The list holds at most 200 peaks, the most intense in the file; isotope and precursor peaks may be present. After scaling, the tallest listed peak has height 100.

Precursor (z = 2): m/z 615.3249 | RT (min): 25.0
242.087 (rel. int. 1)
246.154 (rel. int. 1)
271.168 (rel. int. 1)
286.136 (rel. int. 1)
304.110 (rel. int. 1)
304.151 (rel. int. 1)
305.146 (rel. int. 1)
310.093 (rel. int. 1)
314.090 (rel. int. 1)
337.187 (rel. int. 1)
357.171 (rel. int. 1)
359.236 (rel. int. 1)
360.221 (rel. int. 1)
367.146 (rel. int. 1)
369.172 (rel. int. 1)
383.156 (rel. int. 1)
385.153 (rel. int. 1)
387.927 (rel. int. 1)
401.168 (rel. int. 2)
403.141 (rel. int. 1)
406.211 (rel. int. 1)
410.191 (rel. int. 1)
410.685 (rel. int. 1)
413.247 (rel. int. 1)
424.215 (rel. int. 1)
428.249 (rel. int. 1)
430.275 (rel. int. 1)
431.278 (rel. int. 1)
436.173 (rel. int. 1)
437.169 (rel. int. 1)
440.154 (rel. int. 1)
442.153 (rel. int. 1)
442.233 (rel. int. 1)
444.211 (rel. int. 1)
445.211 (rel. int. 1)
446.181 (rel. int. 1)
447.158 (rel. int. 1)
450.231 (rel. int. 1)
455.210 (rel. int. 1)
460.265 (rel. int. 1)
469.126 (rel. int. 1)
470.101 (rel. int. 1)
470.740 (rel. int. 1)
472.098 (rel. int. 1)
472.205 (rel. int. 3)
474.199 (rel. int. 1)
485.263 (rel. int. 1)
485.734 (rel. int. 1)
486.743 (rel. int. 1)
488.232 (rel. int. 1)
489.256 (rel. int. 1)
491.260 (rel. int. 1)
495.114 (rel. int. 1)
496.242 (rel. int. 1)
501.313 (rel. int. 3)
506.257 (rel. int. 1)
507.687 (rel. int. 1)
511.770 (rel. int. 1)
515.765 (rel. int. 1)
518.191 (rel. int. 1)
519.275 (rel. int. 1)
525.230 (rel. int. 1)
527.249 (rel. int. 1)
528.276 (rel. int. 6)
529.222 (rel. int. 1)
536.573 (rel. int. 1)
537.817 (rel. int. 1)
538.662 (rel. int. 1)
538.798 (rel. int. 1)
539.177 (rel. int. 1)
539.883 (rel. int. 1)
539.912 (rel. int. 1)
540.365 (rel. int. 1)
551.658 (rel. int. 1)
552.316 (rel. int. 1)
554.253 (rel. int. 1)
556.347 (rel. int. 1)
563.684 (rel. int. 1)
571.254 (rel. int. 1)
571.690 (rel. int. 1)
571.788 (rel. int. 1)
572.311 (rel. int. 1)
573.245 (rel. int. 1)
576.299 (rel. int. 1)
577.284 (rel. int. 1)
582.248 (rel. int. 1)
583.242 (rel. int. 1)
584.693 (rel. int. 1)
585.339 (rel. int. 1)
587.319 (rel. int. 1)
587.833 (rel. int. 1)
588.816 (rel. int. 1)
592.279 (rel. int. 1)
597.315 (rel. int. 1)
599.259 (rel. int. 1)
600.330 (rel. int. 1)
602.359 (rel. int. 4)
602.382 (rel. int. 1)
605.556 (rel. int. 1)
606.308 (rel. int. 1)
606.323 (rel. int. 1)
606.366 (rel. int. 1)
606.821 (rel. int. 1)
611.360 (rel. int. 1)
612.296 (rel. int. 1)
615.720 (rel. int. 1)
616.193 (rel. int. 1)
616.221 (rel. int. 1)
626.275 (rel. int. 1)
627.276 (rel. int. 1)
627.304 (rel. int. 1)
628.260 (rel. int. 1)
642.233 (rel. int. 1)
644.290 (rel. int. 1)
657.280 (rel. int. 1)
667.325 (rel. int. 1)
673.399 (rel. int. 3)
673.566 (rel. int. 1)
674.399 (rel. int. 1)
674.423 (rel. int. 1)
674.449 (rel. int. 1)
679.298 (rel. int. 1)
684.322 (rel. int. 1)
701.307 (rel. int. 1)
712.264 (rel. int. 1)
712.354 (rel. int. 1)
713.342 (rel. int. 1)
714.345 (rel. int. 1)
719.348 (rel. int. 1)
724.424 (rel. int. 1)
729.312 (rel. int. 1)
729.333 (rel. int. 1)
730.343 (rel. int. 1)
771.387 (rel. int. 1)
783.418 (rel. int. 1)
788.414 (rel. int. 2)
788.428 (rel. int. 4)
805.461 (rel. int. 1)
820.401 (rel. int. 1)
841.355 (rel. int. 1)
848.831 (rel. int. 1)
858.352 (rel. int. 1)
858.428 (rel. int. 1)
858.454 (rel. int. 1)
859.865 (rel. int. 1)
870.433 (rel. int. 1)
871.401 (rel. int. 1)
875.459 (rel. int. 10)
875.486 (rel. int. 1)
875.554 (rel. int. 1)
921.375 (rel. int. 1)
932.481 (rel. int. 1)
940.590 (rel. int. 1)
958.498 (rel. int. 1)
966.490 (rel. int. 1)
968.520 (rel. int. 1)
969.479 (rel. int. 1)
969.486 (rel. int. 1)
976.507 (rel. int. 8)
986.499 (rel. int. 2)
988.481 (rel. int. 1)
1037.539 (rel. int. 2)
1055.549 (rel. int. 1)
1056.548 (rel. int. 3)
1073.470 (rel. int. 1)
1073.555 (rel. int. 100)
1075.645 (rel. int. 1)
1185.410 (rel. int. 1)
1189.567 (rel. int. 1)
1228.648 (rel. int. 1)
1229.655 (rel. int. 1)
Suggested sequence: GVPTSDATAALAR 99%
Monoisotopic mass: 1228.6412 Da | Bond coverage: 11 of 12 | From protein: Ribose-5-phosphate isomerase A (rpiA, B8GYT0) | Species: Caulobacter vibrioides | Neutral mass: 1228.635 Da | Order taken from the database: G1-V2
Peak identities: y2 at 246.15, b4-H2O at 337.19, y3 at 359.24, internal PTSD at 401.17, y4-NH3 at 413.25, b5-H2O at 424.22, y4 at 430.28, b5 at 442.23, internal PTSDA at 472.21, y5 at 501.31, y11-H2O 2+ at 528.28, y6-NH3 at 585.34, y6 at 602.36, p-H2O 2+ at 606.32, p-NH3 2+ at 606.82, y7 at 673.40, y7 isotope at 674.40, b8 at 729.33, b8 isotope at 730.34, y8-NH3 at 771.39, y8 at 788.43, y9-NH3 at 858.43, b10 at 871.40, y9 at 875.46, y10-H2O at 958.50, b11-H2O at 966.49, y10 at 976.51, b12-H2O at 1037.54, b12 at 1055.55, y11-NH3 at 1056.55, y11 at 1073.56, p at 1229.66

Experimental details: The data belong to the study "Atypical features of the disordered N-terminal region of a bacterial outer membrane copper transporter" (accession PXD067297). Sample from Caulobacter vibrioides NA1000. Experimental condition: strain: NA1000; medium: PYE. The proteins were cleaved with trypsin. The spectra were recorded on timsTOF Pro.